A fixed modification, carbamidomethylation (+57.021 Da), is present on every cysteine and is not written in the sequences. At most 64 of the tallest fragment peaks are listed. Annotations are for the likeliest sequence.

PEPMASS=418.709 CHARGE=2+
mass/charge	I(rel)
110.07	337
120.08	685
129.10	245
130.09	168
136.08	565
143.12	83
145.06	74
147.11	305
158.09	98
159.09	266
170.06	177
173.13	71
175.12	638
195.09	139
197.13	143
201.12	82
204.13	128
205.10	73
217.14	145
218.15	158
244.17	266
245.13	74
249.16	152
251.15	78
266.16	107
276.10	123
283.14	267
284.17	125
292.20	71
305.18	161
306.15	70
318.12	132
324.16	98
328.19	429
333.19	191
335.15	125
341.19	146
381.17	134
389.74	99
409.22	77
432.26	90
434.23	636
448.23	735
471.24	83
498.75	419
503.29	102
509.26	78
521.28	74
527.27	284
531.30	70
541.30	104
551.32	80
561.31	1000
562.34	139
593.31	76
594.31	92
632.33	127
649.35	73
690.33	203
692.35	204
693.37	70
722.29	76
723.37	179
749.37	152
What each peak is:
mz,ion
175.12,y1 +R
335.15,y2 +C
448.23,y3 +L
561.31,y4 +I
692.35,y5 +M
749.37,y6 +G
145.06,b2 +SG
276.10,b3 +M
158.09,y1-17
318.12,y2-17
Peptide candidates:
* SGMILCR [99%]
Explained intensity: 26%
Protein: LIM domain transcription factor LMO4 (LMO4, Q3SWZ8)
Precursor neutral mass: 835.403 Da
Order not shown by the fragments: none

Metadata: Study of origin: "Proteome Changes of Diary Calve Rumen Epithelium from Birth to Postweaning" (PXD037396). The sample was taken from Bos taurus. Cleaved with trypsin. Instrument: Q Exactive HF, HCD.